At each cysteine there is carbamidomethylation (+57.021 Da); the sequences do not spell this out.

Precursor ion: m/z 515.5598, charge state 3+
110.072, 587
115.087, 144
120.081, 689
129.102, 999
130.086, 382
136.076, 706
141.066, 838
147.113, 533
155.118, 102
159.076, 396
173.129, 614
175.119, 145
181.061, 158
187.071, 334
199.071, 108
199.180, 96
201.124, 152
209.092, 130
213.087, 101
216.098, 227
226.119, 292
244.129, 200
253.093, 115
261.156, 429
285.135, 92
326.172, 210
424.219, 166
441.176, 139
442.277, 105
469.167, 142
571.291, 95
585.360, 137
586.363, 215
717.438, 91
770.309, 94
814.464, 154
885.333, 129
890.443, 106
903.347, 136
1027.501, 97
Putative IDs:
- ADDTDHFTAFYNK [99%]
Mods: none; Elemental formula: C69H93N17O24; Intensity explained: 60%; Backbone bonds with an ion: 8 of 12; Neutral mass: 1543.658 Da; Order taken from the database: A1-D2, D3-D5, F7-T8
Matched peaks:
110.072, 587 Imm-H
115.087, 144 none
120.081, 689 Imm-F
129.102, 999 y1-H2O+
130.086, 382 y1-NH3+
136.076, 706 Imm-Y
141.066, 838 none
147.113, 533 y1+
155.118, 102 none
159.076, 396 a2+
173.129, 614 none
175.119, 145 none
181.061, 158 none
187.071, 334 b2+
199.071, 108 none
199.180, 96 none
201.124, 152 none
209.092, 130 none
213.087, 101 none
216.098, 227 none
226.119, 292 none
244.129, 200 y2-NH3+
253.093, 115 int. DH
261.156, 429 y2+
285.135, 92 int. HF
326.172, 210 none
424.219, 166 y3+
441.176, 139 none
442.277, 105 none
469.167, 142 int. DTDH
571.291, 95 y4+
585.360, 137 none
586.363, 215 none
717.438, 91 none
770.309, 94 none
814.464, 154 none
885.333, 129 b8-H2O+
890.443, 106 y7+
903.347, 136 b8+
1027.501, 97 y8+

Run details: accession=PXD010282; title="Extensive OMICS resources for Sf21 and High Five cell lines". The study's record names Spodoptera frugiperda and Trichoplusia ni. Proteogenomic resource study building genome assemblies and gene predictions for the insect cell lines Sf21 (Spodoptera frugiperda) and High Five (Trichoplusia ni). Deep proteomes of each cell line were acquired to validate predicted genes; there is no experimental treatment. Recorded for this sample: strain: Sf21; material: cells; extract: tryptic peptides, high pH reversed-phase prefractionated; method: MaxQuant Andromeda peak list, HCD FTMS. Enzymatic digestion was performed using trypsin. Processing: isotope clusters collapsed and converted to charge 1; other peaks left as measured.